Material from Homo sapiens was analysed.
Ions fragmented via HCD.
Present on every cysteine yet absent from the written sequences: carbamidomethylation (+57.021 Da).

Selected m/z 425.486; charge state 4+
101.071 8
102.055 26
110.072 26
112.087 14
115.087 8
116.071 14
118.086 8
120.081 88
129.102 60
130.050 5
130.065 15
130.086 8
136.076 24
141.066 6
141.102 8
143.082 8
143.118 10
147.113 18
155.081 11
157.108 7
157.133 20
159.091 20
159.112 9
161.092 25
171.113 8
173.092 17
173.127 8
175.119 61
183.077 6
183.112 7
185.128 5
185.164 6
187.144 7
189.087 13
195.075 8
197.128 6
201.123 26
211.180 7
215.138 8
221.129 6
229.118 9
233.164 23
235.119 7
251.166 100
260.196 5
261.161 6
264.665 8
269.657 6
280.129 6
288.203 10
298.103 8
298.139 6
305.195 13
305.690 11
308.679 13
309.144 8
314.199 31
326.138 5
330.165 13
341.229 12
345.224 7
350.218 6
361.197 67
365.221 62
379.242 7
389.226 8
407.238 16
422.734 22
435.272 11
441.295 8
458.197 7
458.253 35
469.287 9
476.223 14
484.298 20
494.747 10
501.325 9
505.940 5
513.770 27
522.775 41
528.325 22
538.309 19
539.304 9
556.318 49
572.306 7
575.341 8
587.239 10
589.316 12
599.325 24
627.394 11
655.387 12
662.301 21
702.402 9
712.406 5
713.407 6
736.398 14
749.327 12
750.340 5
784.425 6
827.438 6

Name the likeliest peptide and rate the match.
- ALRQSVEADIN[Deamidated]GLRR | 99%

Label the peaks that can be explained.
m/z 101.07: imm Q
m/z 102.06: imm E
m/z 112.09: imm R-NH3
m/z 157.11: y1-H2O
m/z 157.13: a2
m/z 175.12: y1
m/z 185.13: b2
m/z 251.17: y4^2+
m/z 269.66: b5-H2O^2+
m/z 308.68: y5^2+
m/z 341.23: b3
m/z 365.22: y6^2+
m/z 422.73: y7^2+
m/z 441.30: a4
m/z 458.25: y8^2+
m/z 469.29: b4
m/z 484.30: y4-NH3
m/z 501.33: y4
m/z 513.77: y9-H2O^2+
m/z 522.78: y9^2+
m/z 528.33: a5
m/z 538.31: b5-H2O
m/z 556.32: b5
m/z 572.31: y10^2+
m/z 599.33: y5-NH3
m/z 627.39: a6
m/z 655.39: b6
m/z 712.41: y6-NH3
m/z 784.43: b7
m/z 827.44: y7-NH3

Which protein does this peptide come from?
Keratin, type I cytoskeletal 10 (KRT10, P13645), residues 243 to 257; it is shared, with other genes numbering 1.

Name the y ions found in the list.
y1, y4, y5, y6, y7, y8, y9 and y10.

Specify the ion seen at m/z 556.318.
That peak, m/z 556.318, is b5: the first 5 residues (ALRQS), charge 1+.

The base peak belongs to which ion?
The peak at m/z 251.166 is assigned to y4^2+, which represents the last 4 residues (GLRR), charge 2+.